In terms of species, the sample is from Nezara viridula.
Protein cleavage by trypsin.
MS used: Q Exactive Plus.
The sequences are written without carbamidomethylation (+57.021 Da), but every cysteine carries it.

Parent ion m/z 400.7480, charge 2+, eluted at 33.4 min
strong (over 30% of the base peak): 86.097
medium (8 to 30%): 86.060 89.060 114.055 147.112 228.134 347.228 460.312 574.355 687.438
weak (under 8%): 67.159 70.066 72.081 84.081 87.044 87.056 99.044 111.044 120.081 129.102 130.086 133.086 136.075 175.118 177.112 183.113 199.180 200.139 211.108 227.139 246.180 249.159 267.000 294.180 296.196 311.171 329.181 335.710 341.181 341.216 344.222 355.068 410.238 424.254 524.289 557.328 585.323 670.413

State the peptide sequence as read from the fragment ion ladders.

The precursor at m/z 400.7480, charge 2+, has a neutral mass of 799.481 Da.

y series, read from the C-terminus, beginning at water plus a proton (19.018):
y1 147.112: +128.094 = K
y2 246.180: +99.068 = V
y3 347.228: +101.048 = T
y4 460.312: +113.084 = L/I
y5 574.355: +114.043 = N
y6 687.438: +113.083 = L/I
Step from the final y ion to the whole peptide (MH+): 113.05 = A with the terminal +42.01

Series: b; read from: N-terminus; start: a proton (1.007):
b1 114.055: +113.048 = A with the terminal +42.01
b2 227.139: +113.084 = L/I
b3 341.181: +114.042 = N

We match the spectrum to (ac)-ALNLTVK, calculated mass 799.480 Da. The steps do not tell L from I, so the letters chosen there are not shown by the ladders.

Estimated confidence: near certain
Peak assignments: 86.097: imm L/I, 574.355: y_5, 114.055: b_1, 86.060: a_1, 147.112: y_1, 228.134: internal LN, 347.228: y_3, 460.312: y_4, 687.438: y_6, 246.180: y_2, 129.102: y_1-H2O, 557.328: y_5-NH3, 72.081: imm V, 227.139: b_2, 130.086: y_1-NH3, 311.171: internal NLT-H2O, 84.081: imm K-NH3, 335.710: y_6-NH3++, 200.139: internal LN-CO, 341.181: b_3, 344.222: y_6++, 329.181: internal NLT, 670.413: y_6-NH3, 87.056: imm N, 341.216: internal LNL